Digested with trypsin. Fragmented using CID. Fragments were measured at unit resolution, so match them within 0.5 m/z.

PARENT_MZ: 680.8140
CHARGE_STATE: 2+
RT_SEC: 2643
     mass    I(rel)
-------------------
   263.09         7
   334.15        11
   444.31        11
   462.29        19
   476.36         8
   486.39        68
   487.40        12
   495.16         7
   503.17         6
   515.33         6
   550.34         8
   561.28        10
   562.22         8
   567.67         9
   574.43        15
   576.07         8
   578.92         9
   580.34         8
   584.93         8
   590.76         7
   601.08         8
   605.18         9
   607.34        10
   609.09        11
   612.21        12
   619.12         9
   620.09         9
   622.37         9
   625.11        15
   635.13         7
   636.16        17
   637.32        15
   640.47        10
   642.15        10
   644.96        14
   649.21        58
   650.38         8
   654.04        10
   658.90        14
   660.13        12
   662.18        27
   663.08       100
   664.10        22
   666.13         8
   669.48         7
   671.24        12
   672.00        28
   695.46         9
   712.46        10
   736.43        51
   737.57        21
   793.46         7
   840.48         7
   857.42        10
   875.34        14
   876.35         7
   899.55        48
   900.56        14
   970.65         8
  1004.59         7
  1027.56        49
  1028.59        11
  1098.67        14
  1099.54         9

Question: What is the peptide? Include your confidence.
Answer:
* M(+15.99)DAGAYSYPTLR: very strong

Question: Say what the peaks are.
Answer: 263.09 b2, 334.15 b3, 444.31 b5-H2O, 462.29 b5, 486.39 y4, 487.40 y4 isotope, 607.34 b6-H2O or y11^2+, 625.11 b6, 649.21 y5, 650.38 y5 isotope, 672.00 prec-H2O^2+, 712.46 b7, 736.43 y6, 737.57 y6 isotope, 857.42 b8-H2O, 875.34 b8, 876.35 b8 isotope, 899.55 y7, 900.56 y7 isotope, 970.65 y8, 1027.56 y9, 1028.59 y9 isotope, 1098.67 y10, 1099.54 y10 isotope

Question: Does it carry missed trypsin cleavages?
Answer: None were missed.

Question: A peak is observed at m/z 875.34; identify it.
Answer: The peak at m/z 875.34 comes from b8, that is, the first 8 residues (MDAGAYSY), charge 1+.